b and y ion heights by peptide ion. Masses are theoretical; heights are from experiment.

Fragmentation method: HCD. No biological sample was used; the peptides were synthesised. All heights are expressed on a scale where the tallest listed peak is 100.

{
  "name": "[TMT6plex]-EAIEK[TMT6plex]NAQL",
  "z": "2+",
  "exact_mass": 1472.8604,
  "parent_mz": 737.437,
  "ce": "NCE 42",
  "m_z": [132.10, 260.16, 359.21, 430.25, 543.33, 558.33, 572.34, 607.86, 671.89, 672.38, 802.50, 931.54, 1044.63, 1115.66, 1143.68, 1214.71],
  "intensity": [1, 3, 96, 100, 50, 24, 44, 23, 13, 66, 15, 10, 5, 9, 3, 1],
  "assignment": ["y1", "y2", "b1", "b2", "b3", "y8(2+)", "b6(2+)", "b7(2+)", "b8(2+)", "b4", "y5", "y6", "y7", "y8", "b6", "b7"]
}

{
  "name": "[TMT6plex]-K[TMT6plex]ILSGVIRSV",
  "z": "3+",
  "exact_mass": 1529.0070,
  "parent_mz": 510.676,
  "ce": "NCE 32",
  "m_z": [118.09, 205.12, 294.22, 350.76, 361.22, 407.30, 450.82, 474.30, 479.33, 528.86, 573.37, 585.40, 587.43, 630.39, 717.43, 830.51, 943.59],
  "intensity": [6, 20, 35, 49, 3, 68, 25, 5, 21, 100, 3, 37, 5, 11, 43, 23, 12],
  "assignment": ["y1", "y2", "b1(2+)", "b2(2+)", "y3", "b3(2+)", "b4(2+)", "y4", "b5(2+)", "b6(2+)", "y5", "b7(2+)", "b1", "y6", "y7", "y8", "y9"]
}

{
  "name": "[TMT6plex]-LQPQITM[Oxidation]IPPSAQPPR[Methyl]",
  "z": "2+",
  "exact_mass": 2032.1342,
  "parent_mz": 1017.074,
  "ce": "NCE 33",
  "m_z": [189.13, 286.19, 343.25, 383.24, 471.31, 696.42, 766.42, 781.92, 809.51, 863.47, 910.56, 976.56, 1057.59, 1123.59, 1170.68, 1224.64, 1562.84],
  "intensity": [4, 2, 39, 15, 100, 12, 4, 5, 15, 64, 6, 20, 8, 3, 17, 6, 13],
  "assignment": ["y1", "y2", "b1", "y3", "b2", "b4", "y7", "y14(2+)", "b5", "y8", "b6", "y9", "b7", "y10", "b8", "y11", "y14"]
}

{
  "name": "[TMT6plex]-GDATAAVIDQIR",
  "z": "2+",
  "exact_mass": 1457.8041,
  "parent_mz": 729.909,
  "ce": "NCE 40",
  "m_z": [175.12, 287.19, 288.20, 402.22, 416.26, 473.26, 531.29, 574.30, 644.37, 645.34, 716.38, 743.44, 814.48, 815.45, 885.52, 928.53, 986.56, 1043.56, 1057.60, 1171.62, 1172.63],
  "intensity": [56, 8, 9, 54, 100, 16, 8, 23, 7, 44, 78, 5, 8, 41, 8, 7, 7, 16, 23, 2, 4],
  "assignment": ["y1", "b1", "y2", "b2", "y3", "b3", "y4", "b4", "y5", "b5", "b6", "y6", "y7", "b7", "y8", "b8", "y9", "b9", "y10", "b10", "y11"]
}

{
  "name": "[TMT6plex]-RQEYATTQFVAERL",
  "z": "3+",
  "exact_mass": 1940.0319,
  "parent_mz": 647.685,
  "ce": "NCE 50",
  "m_z": [132.10, 193.64, 257.67, 288.20, 322.19, 386.27, 403.72, 417.25, 439.24, 488.28, 489.76, 514.33, 540.29, 568.31, 587.35, 604.32, 643.37, 714.36, 734.42, 806.44, 862.48, 877.47, 963.53, 978.52, 1064.57, 1079.57, 1135.61, 1207.63],
  "intensity": [3, 15, 14, 29, 100, 30, 31, 6, 23, 29, 13, 6, 9, 3, 18, 12, 22, 2, 13, 12, 5, 5, 3, 4, 2, 4, 1, 3],
  "assignment": ["y1", "b1(2+)", "b2(2+)", "y2", "b3(2+)", "b1", "b4(2+)", "y3", "b5(2+)", "y4", "b6(2+)", "b2", "b7(2+)", "y10(2+)", "y5", "b8(2+)", "b3", "y12(2+)", "y6", "b4", "y7", "b5", "y8", "b6", "y9", "b7", "y10", "b8"]
}

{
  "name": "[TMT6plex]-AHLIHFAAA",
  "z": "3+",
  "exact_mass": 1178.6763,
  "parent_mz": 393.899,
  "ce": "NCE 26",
  "m_z": [161.09, 219.64, 276.18, 301.21, 332.72, 401.25, 438.27, 474.78, 510.30, 545.82, 551.35, 664.43],
  "intensity": [14, 2, 1, 1, 1, 100, 7, 42, 44, 12, 6, 13],
  "assignment": ["y2", "b2(2+)", "b3(2+)", "b1", "b4(2+)", "b5(2+)", "b2", "b6(2+)", "b7(2+)", "b8(2+)", "b3", "b4"]
}

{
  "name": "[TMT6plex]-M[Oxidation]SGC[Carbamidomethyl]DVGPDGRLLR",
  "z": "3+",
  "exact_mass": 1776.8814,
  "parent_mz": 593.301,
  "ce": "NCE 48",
  "m_z": [175.12, 279.20, 288.20, 307.71, 377.21, 401.29, 413.75, 442.26, 464.24, 491.79, 521.26, 549.31, 614.41, 657.83, 701.35, 796.32, 826.49, 883.51],
  "intensity": [82, 2, 14, 100, 4, 23, 6, 14, 4, 34, 5, 2, 7, 5, 2, 2, 2, 1],
  "assignment": ["y1", "y4(2+)", "y2", "y5(2+)", "b1", "y3", "y7(2+)", "y8(2+)", "b2", "y9(2+)", "b3", "y10(2+)", "y5", "y12(2+)", "y13(2+)", "b5", "y7", "y8"]
}

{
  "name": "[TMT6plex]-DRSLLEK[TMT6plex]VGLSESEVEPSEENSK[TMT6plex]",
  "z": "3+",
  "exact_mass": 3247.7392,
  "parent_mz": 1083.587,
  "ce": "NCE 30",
  "m_z": [345.20, 376.28, 463.31, 501.30, 510.26, 574.79, 577.35, 650.90, 700.44, 701.41, 706.39, 728.95, 785.49, 814.50, 829.01, 835.44, 893.53, 922.47, 937.04, 943.54, 1001.56, 1019.52, 1051.10, 1115.62, 1148.56, 1153.61, 1164.15, 1247.63, 1272.18, 1336.71, 1374.73, 1376.67, 1437.24, 1452.78, 1463.71, 1679.78],
  "intensity": [11, 19, 14, 4, 18, 3, 20, 17, 20, 3, 18, 14, 17, 6, 11, 9, 31, 8, 8, 20, 66, 99, 36, 100, 24, 14, 3, 14, 6, 4, 5, 5, 3, 3, 8, 3],
  "assignment": ["b1", "y1", "y2", "b2", "y7(2+)", "y8(2+)", "y3", "b7(2+)", "b8(2+)", "b4", "y4", "b9(2+)", "b10(2+)", "b5", "b11(2+)", "y5", "b12(2+)", "y6", "b13(2+)", "b6", "b14(2+)", "y7", "b15(2+)", "b16(2+)", "y8", "y17(2+)", "b17(2+)", "y9", "b19(2+)", "b20(2+)", "y21(2+)", "y10", "b22(2+)", "y22(2+)", "y11", "y13"]
}

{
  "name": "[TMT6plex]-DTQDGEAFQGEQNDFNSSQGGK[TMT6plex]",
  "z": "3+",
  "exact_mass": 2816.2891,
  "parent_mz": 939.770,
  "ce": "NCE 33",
  "m_z": [309.69, 345.20, 376.28, 433.30, 446.24, 490.32, 527.28, 574.30, 618.38, 689.33, 705.41, 746.35, 792.44, 875.39, 906.48, 946.43, 1053.55, 1093.50, 1168.58, 1221.56, 1278.58, 1282.62, 1407.62, 1410.68, 1535.68, 1596.75],
  "intensity": [1, 7, 14, 25, 5, 100, 2, 14, 33, 35, 41, 11, 44, 50, 36, 68, 15, 38, 10, 29, 6, 9, 10, 3, 3, 3],
  "assignment": ["y4(2+)", "b1", "y1", "y2", "b2", "y3", "y8(2+)", "b3", "y4", "b4", "y5", "b5", "y6", "b6", "y7", "b7", "y8", "b8", "y9", "b9", "b10", "y10", "b11", "y11", "b12", "y13"]
}

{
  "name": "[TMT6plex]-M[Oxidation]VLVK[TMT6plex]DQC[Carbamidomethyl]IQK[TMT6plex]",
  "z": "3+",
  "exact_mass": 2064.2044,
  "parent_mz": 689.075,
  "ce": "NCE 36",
  "m_z": [376.28, 377.21, 476.27, 504.33, 580.86, 589.36, 617.42, 688.43, 689.40, 724.90, 738.93, 777.45, 781.45, 795.48, 845.01, 905.51, 1020.53, 1377.79, 1689.94],
  "intensity": [12, 4, 3, 14, 9, 2, 7, 3, 100, 4, 8, 10, 2, 14, 18, 23, 9, 2, 5],
  "assignment": ["y1", "b1", "b2", "y2", "b6(2+)", "b3", "y3", "b4", "y7(2+)", "b8(2+)", "y8(2+)", "y4", "b9(2+)", "y9(2+)", "y10(2+)", "y5", "y6", "y7", "b10"]
}

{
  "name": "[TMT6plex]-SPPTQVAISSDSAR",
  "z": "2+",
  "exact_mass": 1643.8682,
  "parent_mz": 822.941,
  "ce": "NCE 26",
  "m_z": [317.20, 333.19, 664.84, 1312.69, 1328.68],
  "intensity": [50, 30, 100, 10, 40],
  "assignment": ["b1", "y3", "y13(2+)", "b11", "y13"]
}

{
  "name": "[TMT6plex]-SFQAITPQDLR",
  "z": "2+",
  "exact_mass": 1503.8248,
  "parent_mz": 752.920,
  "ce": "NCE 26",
  "m_z": [175.12, 288.20, 317.20, 592.33, 628.34, 663.37, 729.39, 776.45, 877.50, 1217.64],
  "intensity": [7, 100, 7, 7, 7, 7, 7, 20, 20, 40],
  "assignment": ["y1", "y2", "b1", "b3", "y5", "b4", "y6", "b5", "b6", "b9"]
}